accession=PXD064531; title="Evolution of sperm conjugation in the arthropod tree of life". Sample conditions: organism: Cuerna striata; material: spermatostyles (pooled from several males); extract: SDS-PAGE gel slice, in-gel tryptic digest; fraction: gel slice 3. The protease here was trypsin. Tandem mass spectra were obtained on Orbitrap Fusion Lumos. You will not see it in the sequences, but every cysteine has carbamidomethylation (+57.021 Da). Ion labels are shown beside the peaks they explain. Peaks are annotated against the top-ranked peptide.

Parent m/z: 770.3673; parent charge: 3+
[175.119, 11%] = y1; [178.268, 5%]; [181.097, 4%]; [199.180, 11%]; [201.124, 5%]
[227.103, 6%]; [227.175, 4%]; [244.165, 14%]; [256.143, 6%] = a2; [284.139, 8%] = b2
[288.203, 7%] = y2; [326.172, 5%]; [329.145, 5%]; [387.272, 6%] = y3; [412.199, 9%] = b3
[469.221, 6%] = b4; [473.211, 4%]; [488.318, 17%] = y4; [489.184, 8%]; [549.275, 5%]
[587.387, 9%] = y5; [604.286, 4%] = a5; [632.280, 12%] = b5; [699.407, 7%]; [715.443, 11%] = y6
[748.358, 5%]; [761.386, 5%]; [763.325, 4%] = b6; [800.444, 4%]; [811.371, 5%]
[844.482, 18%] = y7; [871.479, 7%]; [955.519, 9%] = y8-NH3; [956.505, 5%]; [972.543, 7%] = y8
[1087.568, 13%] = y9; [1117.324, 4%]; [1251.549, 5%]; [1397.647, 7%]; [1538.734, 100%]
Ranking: {"PWQGYMTTEQDQEQVTVLR": "very strong"}
Molecular formula: C100H153N27O34S
Error: +0.3 ppm
Cleavages seen: 14 of 18
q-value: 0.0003
Measured neutral mass: 2308.080 Da
Order not fixed by the main ion series: P1-W2, T7-Q10